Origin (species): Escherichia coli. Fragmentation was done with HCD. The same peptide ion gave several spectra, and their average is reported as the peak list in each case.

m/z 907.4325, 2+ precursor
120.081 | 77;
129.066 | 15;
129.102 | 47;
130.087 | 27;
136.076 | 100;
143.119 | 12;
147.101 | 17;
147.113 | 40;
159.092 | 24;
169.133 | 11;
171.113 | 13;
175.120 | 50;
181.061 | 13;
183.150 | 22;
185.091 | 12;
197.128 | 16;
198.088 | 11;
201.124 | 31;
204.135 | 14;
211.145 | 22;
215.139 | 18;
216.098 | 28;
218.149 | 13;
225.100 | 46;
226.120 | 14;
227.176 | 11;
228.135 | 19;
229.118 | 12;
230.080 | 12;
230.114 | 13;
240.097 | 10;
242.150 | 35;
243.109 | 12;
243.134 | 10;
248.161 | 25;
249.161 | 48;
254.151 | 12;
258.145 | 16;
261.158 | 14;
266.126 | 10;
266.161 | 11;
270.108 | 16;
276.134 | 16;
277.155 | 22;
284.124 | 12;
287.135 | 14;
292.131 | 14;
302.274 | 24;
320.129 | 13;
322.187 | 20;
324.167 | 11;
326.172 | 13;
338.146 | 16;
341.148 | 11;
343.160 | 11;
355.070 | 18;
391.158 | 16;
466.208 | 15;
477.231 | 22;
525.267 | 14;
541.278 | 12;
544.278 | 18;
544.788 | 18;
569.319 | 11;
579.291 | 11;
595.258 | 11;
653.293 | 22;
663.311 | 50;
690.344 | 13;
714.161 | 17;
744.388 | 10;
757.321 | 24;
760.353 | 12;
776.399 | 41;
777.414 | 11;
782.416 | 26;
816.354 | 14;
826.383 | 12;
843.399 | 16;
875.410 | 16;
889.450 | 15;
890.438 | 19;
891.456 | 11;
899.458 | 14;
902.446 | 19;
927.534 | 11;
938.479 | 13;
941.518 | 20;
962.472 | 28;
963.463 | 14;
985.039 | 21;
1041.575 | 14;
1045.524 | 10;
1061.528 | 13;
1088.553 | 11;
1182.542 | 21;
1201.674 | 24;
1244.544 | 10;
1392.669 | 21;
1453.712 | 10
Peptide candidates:
1. LYQNM[Oxidation]SVWLWNDTK (0.99)
Formula: C83H120N20O24S | Intensity explained: 26% | Backbone bonds with an ion: 7 of 13 | Residues the ladder does not order: L1-Y2, Q3-V7, N11-D12
Annotation:
y1 147.113
y2 248.161
y4 477.231
y5 663.311
y6 776.399
y7 962.472
b2 277.155
y1-18 129.102
y1-17 130.087
y12-18^2 760.353
a2 249.161
imm Y 136.076
imm W 159.092
y6 isotope 777.414
y7 isotope 963.463